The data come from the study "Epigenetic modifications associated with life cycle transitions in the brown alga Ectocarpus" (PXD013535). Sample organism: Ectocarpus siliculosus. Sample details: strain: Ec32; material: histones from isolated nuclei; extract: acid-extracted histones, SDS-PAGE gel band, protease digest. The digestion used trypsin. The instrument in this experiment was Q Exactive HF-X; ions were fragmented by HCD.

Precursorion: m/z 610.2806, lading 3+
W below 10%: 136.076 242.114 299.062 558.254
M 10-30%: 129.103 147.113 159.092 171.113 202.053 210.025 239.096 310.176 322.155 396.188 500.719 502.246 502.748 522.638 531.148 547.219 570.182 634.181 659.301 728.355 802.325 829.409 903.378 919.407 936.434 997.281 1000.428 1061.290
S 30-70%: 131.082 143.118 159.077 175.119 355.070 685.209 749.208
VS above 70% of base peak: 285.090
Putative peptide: GLGGDKEATPTTM[Oxidation]DEYK
Match confidence: high, 90%
Elemental formula: C76H121N19O31S
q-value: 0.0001
Source protein: Thioredoxin domain-containing protein (Esi_0094_0038, D7G910)
Location: 169-185
Species: Ectocarpus siliculosus
Fragment ions: y(1) = 147.113, y(2) = 310.176, y(6) = 802.325, y(7) = 903.378, y(8) = 1000.428, y(8)++ = 500.719, b(2) = 171.113, b(8) = 728.355, b(9) = 829.409, y(1)-H2O = 129.103, y(8)-CH4SO = 936.434, a(2) = 143.118, imm. Y = 136.076